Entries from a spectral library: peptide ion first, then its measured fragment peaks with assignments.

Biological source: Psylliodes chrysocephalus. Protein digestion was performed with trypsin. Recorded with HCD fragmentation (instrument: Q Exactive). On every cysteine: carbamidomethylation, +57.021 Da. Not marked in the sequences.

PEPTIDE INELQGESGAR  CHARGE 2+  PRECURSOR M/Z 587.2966
* 83.816(2)
* 83.931(2)
* 86.097(79) "imm L/I"
* 88.040(3)
* 91.946(2)
* 101.071(2) "imm Q"
* 102.056(2) "imm E"
* 104.505(2)
* 120.007(2)
* 129.103(2)
* 141.811(2)
* 155.118(2)
* 175.119(6) "y1+"
* 182.761(2)
* 183.113(13)
* 197.129(2)
* 200.139(10) "a2+"
* 211.107(21) "b2-NH3+"
* 215.141(2) "EL-CO internal"
* 216.099(6) "SGA internal"
* 225.123(2) "EL-H2O internal"
* 226.082(7) "NE-H2O internal"
* 228.134(70) "b2+"
* 242.150(4) "LQ internal"
* 243.134(3) "EL internal"
* 244.093(33) "NE internal"
* 246.156(2) "y2+"
* 303.176(6) "y3+"
* 305.115(3)
* 312.156(2)
* 329.181(7) "a3+"
* 339.165(2) "b3-H2O+"
* 340.149(19) "b3-NH3+"
* 343.664(2) "y7-H2O++"
* 352.669(3) "y7++"
* 353.180(2) "ELQ-H2O internal"
* 357.177(98) "b3+"
* 371.193(2) "ELQ internal"
* 373.206(8)
* 390.209(28) "y4+"
* 400.694(2) "y8-NH3++"
* 407.231(2)
* 409.209(2) "y8++"
* 410.194(2)
* 425.239(24)
* 453.232(6) "b4-NH3+"
* 470.258(9) "b4+"
* 485.232(3) "NELQ internal"
* 512.745(2)
* 513.236(3)
* 519.249(10) "y5+"
* 530.754(2) "y10++"
* 570.276(2)
* 576.273(100) "y6+"
* 578.284(2)
* 578.791(3)
* 686.315(8) "y7-H2O+"
* 687.307(17) "y7-NH3+"
* 704.332(98) "y7+"
* 782.374(2)
* 817.417(53) "y8+"
* 928.446(7)
* 946.459(45) "y9+"
* 955.385(2)
* 1060.501(19) "y10+"
* 1071.460(8)
Match confidence: confident, 99%

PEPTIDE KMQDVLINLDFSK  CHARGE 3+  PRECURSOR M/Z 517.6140
* 110.072(14)
* 120.081(56) "imm F"
* 129.102(45) "y1-H2O+"
* 130.066(7)
* 130.086(17) "y1-NH3+"
* 136.076(34)
* 141.101(4)
* 143.118(9)
* 147.113(36) "y1+"
* 157.133(100)
* 159.091(24)
* 173.093(4)
* 173.128(20)
* 175.119(20)
* 183.149(12)
* 185.128(78)
* 185.165(9)
* 187.108(10)
* 187.144(4)
* 197.128(4)
* 197.164(4)
* 199.072(4)
* 199.107(4)
* 199.180(22)
* 200.140(16)
* 201.087(8)
* 201.123(31)
* 213.160(4)
* 215.102(4)
* 215.140(6)
* 216.134(10) "y2-H2O+"
* 226.118(4)
* 227.175(10)
* 228.134(40)
* 233.163(13)
* 234.145(37) "y2+"
* 235.107(7)
* 242.148(4)
* 244.165(11)
* 249.159(10)
* 261.158(8)
* 272.162(9)
* 285.135(14)
* 287.654(17)
* 288.201(4)
* 294.180(30)
* 305.118(4)
* 305.163(9) "y5++"
* 314.206(8)
* 330.165(8)
* 337.149(8)
* 343.161(29) "QDV internal"
* 345.161(9)
* 367.688(15)
* 375.133(7) "MQD internal"
* 381.212(36) "y3+"
* 388.199(10) "b3+"
* 407.265(27)
* 443.255(13)
* 456.246(14) "QDVL internal"
* 457.223(8)
* 474.199(4) "MQDV internal"
* 485.217(11) "b4-H2O+"
* 486.298(8)
* 496.238(43) "y4+"
* 503.228(43) "b4+"
* 514.287(8)
* 520.348(15)
* 568.322(7)
* 571.272(23)
* 574.301(9) "a5+"
* 584.281(8) "b5-H2O+"
* 585.270(10) "b5-NH3+"
* 602.298(74) "b5+"
* 609.323(39) "y5+"
* 616.310(7)
* 633.432(10)
* 670.359(4)
* 676.340(4)
* 683.314(9)
* 684.351(7)
* 687.380(11) "a6+"
* 697.371(8) "b6-H2O+"
* 698.352(10) "b6-NH3+"
* 706.336(17) "y6-NH3+"
* 715.380(86) "b6+"
* 717.373(4)
* 720.466(29)
* 723.367(98) "y6+"
* 725.360(4)
* 734.357(32)
* 792.437(4)
* 819.423(10) "y7-NH3+"
* 820.473(4)
* 828.464(8) "b7+"
* 831.493(7)
* 836.452(34) "y7+"
* 849.508(59)
* 920.547(39)
* 1556.181(6)
Match confidence: confident, 99%

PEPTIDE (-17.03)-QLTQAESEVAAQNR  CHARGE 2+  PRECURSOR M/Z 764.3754
* 110.072(12)
* 111.493(3)
* 119.082(7)
* 120.081(40)
* 126.055(20)
* 129.102(8)
* 130.086(3)
* 136.076(5)
* 138.055(21)
* 144.066(3)
* 147.113(6)
* 155.081(3)
* 168.066(7)
* 173.092(4) "AE-CO internal"
* 175.119(10) "y1+"
* 183.077(3) "AE-H2O internal"
* 186.074(4)
* 197.129(4) "a2+"
* 200.103(7) "QA internal"
* 201.087(6) "AE internal"
* 204.086(15)
* 212.103(26) "TQ-H2O internal"
* 217.100(7)
* 225.123(7) "b2+"
* 230.113(52) "TQ internal"
* 235.107(12)
* 263.102(21)
* 272.134(5) "y2-NH3+"
* 289.161(29) "y2+"
* 294.181(5)
* 298.175(6) "a3+"
* 301.151(7) "TQA internal"
* 308.160(20) "b3-H2O+"
* 312.118(4)
* 325.187(16) "LTQ-H2O internal"
* 326.170(29) "b3+"
* 329.145(9) "QAE internal"
* 332.102(3)
* 334.139(5)
* 343.197(15) "LTQ internal"
* 381.139(3)
* 399.149(4)
* 399.205(2)
* 400.193(4) "y3-NH3+"
* 408.224(3)
* 413.165(8)
* 417.165(3) "AESE internal"
* 417.220(35) "y3+"
* 426.232(7) "a4+"
* 430.193(6) "TQAE internal"
* 436.219(36) "b4-H2O+"
* 454.229(67) "b4+"
* 462.236(2)
* 471.232(4) "y4-NH3+"
* 480.245(3)
* 488.257(63) "y4+"
* 507.256(6) "b5-H2O+"
* 508.241(8) "b5-NH3+"
* 510.184(3)
* 525.266(87) "b5+"
* 542.268(6) "y5-NH3+"
* 559.295(96) "y5+"
* 592.786(12) "y11-H2O++"
* 599.742(9)
* 619.270(3)
* 621.264(3)
* 635.262(10)
* 636.279(4)
* 637.277(5) "b6-NH3+"
* 638.361(2)
* 654.309(36) "b6+"
* 658.363(55) "y6+"
* 684.796(5)
* 723.332(8) "b7-H2O+"
* 737.408(3)
* 741.342(8) "b7+"
* 787.405(33) "y7+"
* 808.447(4)
* 852.375(9) "b8-H2O+"
* 856.426(5) "y8-H2O+"
* 857.409(5) "y8-NH3+"
* 870.382(3) "b8+"
* 874.438(100) "y8+"
* 896.405(4)
* 896.919(3)
* 921.536(5)
* 922.551(3)
* 969.446(4) "b9+"
* 985.470(11) "y9-H2O+"
* 986.458(6) "y9-NH3+"
* 1003.480(79) "y9+"
* 1020.603(3)
* 1038.490(3)
* 1056.500(5) "y10-H2O+"
* 1057.493(5) "y10-NH3+"
* 1061.413(5)
* 1074.516(62) "y10+"
* 1185.551(4) "y11-NH3+"
* 1200.617(3)
* 1202.563(3)
Match confidence: confident, 99%

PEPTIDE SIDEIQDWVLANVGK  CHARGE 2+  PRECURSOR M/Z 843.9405
* 120.081(17)
* 129.102(19) "y1-H2O+"
* 130.087(4) "y1-NH3+"
* 136.076(8)
* 147.113(8) "y1+"
* 157.097(4)
* 157.134(18)
* 159.091(8) "imm W"
* 167.081(4)
* 169.097(4)
* 173.128(23) "a2+"
* 175.119(5)
* 183.149(4)
* 184.108(11)
* 185.094(4)
* 185.129(21)
* 185.165(9)
* 199.181(6)
* 201.123(12) "b2+"
* 204.135(10) "y2+"
* 207.113(4)
* 211.144(6)
* 212.103(10)
* 213.159(5)
* 217.082(4)
* 217.134(3)
* 227.176(4)
* 242.151(4)
* 243.133(8)
* 245.076(15)
* 254.149(5)
* 256.166(4)
* 260.197(6)
* 270.110(8)
* 272.160(5)
* 288.119(5)
* 292.129(4)
* 303.202(4) "y3+"
* 306.156(4)
* 309.156(4)
* 310.213(4)
* 314.176(10)
* 316.150(12) "b3+"
* 325.187(16)
* 328.186(8)
* 330.164(4)
* 341.145(6)
* 343.198(8)
* 358.160(8)
* 359.157(7)
* 383.186(7)
* 396.225(6)
* 401.202(8)
* 414.237(4)
* 417.250(8) "y4+"
* 426.236(6)
* 427.182(4) "b4-H2O+"
* 444.245(8)
* 445.192(19) "b4+"
* 454.229(23)
* 461.249(4)
* 472.240(23)
* 482.301(4)
* 488.281(11) "y5+"
* 525.265(8)
* 543.278(11)
* 557.329(4)
* 567.310(4)
* 585.324(9)
* 601.369(13) "y6+"
* 608.319(7)
* 638.354(3)
* 656.362(5)
* 700.442(7) "y7+"
* 721.406(11)
* 744.397(5)
* 786.448(25)
* 811.373(4)
* 820.472(5)
* 835.526(3)
* 886.529(7)
* 963.550(5)
* 1001.541(11) "y9+"
* 1030.605(100)
* 1076.643(4)
* 1077.646(9)
* 1101.643(60)
* 1112.573(6) "y10-NH3+"
* 1129.599(15) "y10+"
* 1214.728(31)
* 1216.716(5)
* 1242.691(5) "y11+"
* 1250.623(11)
* 1259.619(3)
* 1285.770(9)
* 1358.720(3)
* 1372.790(10)
* 1473.735(5)
* 1474.832(12)
* 1486.756(5) "y13+"
Match confidence: confident, 99%